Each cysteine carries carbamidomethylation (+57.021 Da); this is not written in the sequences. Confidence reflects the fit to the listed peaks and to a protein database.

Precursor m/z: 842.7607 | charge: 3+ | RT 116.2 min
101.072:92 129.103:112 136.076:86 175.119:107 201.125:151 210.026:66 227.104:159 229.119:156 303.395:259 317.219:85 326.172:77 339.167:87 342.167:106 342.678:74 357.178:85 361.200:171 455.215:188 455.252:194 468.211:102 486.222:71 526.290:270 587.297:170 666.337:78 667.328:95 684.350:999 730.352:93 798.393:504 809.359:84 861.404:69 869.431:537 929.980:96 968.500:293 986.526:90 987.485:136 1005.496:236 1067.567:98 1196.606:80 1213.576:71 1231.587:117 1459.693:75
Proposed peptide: EVQELDKYPEVEVVANPPEWR [firm, 99%]
Modified residues: none | Elemental formula: C114H172N28O37 | Mass error: +6.5 ppm | Bonds covered: 14 of 20 | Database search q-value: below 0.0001 | Protein: Large ribosomal subunit protein mL49 (mRpL49, Q9VYI3) | Protein's organism: Drosophila melanogaster | Neutral mass: 2525.260 Da | Order taken from the database: E1-V2, L5-Y8, P9-E10, P18-E19
Peak assignments: 684.350 = y(5); 869.431 = y(7); 798.393 = y(6); 968.500 = y(8); 1005.496 = b(8); 455.215 = int(PEVE); 361.200 = y(2); 587.297 = y(4); 227.104 = int(PE); 229.119 = b(2); 201.125 = a(2); 987.485 = b(8)-H2O; 1231.587 = b(10); 175.119 = y(1); 468.211 = b(4)-H2O; 1067.567 = y(9); 667.328 = y(5)-NH3; 730.352 = b(12)++; 101.072 = immonium Q; 339.167 = b(3)-H2O; 136.076 = immonium Y; 357.178 = b(3); 1196.606 = y(10); 666.337 = y(5)-H2O; 326.172 = int(PEV); 1459.693 = b(12); 342.678 = y(5)++; 486.222 = b(4); 1213.576 = b(10)-H2O

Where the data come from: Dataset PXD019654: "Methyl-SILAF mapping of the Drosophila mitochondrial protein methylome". Sample organism: Drosophila melanogaster. Cleaved with trypsin. The fragments were produced by HCD.